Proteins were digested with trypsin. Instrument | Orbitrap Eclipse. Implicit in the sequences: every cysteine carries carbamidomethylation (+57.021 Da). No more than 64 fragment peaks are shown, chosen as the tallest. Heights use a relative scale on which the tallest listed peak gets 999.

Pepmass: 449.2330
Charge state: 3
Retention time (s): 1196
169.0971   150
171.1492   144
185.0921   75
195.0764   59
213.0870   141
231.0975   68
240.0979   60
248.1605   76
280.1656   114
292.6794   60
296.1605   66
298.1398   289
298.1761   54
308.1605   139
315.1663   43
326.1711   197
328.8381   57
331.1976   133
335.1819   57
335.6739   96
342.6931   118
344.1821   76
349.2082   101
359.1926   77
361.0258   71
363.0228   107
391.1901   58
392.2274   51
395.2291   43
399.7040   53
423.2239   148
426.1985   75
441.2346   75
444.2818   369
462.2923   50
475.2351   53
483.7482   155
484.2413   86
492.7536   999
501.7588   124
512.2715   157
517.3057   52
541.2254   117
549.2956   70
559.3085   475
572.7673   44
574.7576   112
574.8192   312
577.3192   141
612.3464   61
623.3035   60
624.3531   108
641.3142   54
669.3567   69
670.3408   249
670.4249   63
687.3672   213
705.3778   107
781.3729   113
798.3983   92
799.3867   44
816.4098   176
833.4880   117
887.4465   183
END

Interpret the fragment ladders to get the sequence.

Since the precursor at m/z 449.2330 has charge 3+, its neutral mass is 1344.677 Da.

Starting from water plus a proton (19.018), the y series reads from the C-terminus:
y2 248.1605: +229.1427 = possibly K + T
y3 349.2082: +101.0477 = T
y4 462.2923: +113.0841 = L/I
y5 577.3192: +115.0269 = D
y6 705.3778: +128.0586 = Q
Delta (MH+ - last y): 640.31 = a gap (residues unknown)

Beginning at a proton (1.007), read the b ions from the N-terminus:
b2 231.0975: +230.0902 = possibly E + T, or M + V
b3 344.1821: +113.0846 = L/I
b4 441.2346: +97.0525 = P
b5 512.2715: +71.0369 = A
b6 641.3142: +129.0427 = E

What the steps support is [gap 230.0902]LPAEQDLT[gap 229.1427]; they leave the rest open. Mass does not tell L from I, so L stands for either.

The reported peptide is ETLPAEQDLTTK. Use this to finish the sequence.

- ET: calculated 230.090, observed 230.0902
- TK: calculated 229.143, observed 229.1427
The whole peptide comes to 1344.677 Da, against 1344.677 measured.

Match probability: 0.99
Identified fragments:
248.16 y2
349.21 y3
462.29 y4
577.32 y5
705.38 y6
501.76 y9(2+)
231.10 b2
344.18 b3
441.23 b4
512.27 b5
641.31 b6
331.20 y3-H2O
444.28 y4-H2O
559.31 y5-H2O
687.37 y6-H2O
816.41 y7-H2O
887.45 y8-H2O
492.75 y9-H2O(2+)
549.30 y10-H2O(2+)
213.09 b2-H2O
326.17 b3-H2O
423.22 b4-H2O
623.30 b6-H2O
169.10 int(PA)
298.14 int(PAE)
426.20 int(PAEQ)
541.23 int(PAEQD)